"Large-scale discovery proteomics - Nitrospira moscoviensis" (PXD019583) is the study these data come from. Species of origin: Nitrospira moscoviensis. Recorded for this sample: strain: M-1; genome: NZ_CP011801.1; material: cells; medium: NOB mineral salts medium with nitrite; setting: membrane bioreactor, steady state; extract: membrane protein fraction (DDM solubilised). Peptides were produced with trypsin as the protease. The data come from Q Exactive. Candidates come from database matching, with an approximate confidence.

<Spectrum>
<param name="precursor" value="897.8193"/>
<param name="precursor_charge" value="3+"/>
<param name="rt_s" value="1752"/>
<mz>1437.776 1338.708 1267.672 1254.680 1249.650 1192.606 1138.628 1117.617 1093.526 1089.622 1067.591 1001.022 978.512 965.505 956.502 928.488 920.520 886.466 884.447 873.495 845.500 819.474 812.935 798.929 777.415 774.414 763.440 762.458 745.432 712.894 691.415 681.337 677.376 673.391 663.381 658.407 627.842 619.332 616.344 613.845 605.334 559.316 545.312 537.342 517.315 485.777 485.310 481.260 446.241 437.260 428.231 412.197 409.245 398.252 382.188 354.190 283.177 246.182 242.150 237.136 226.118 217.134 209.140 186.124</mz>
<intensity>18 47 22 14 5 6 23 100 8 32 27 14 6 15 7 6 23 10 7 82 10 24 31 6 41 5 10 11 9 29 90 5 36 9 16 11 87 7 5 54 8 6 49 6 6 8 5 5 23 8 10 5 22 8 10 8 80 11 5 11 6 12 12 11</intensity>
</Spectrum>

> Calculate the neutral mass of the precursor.
The calculation (m/z − 1.00728) × 3 returns 2690.436 Da.

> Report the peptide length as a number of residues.
It has 24 residues.

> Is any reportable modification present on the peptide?
No modifications to list.

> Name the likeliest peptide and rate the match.
- IQRFLSQPFHVAEAFTGAPGKYVK (99%)

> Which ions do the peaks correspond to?
* 186.124 = internal-GK
* 209.140 = internal-HV-CO
* 226.118 = internal-QP
* 237.136 = internal-HV
* 242.150 = b2
* 246.182 = y2
* 283.177 = internal-PGK
* 382.188 = internal-PFH
* 398.252 = b3
* 409.245 = y3
* 446.241 = internal-PGKY
* 481.260 = internal-PFHV
* 485.777 = b8++
* 537.342 = y4
* 545.312 = internal-PGKYV
* 559.316 = b9++
* 619.332 = b10-NH3++
* 627.842 = b10++
* 658.407 = b5
* 677.376 = b11++
* 681.337 = internal-PFHVAE
* 691.415 = y6
* 712.894 = b12++
* 745.432 = b6
* 762.458 = y7
* 777.415 = b13++
* 812.935 = b14++
* 819.474 = y8
* 845.500 = a7
* 873.495 = b7
* 886.466 = b15++
* 920.520 = y9
* 928.488 = b16-NH3++
* 956.502 = b17-H2O++
* 965.505 = b17++
* 1001.022 = b18++
* 1067.591 = y10
* 1089.622 = a9
* 1117.617 = b9
* 1138.628 = y11
* 1249.650 = y12-H2O
* 1254.680 = b10
* 1267.672 = y12
* 1338.708 = y13
* 1437.776 = y14

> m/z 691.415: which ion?
Assignment for m/z 691.415: y6, i.e. the last 6 residues (PGKYVK), charge 1+.

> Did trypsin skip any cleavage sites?
Missed cleavage count: 2; located after R3 and K21.

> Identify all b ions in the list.
b2, b3, b5, b6, b7, b8, b9, b10, b11, b12, b13, b14, b15, b17 and b18.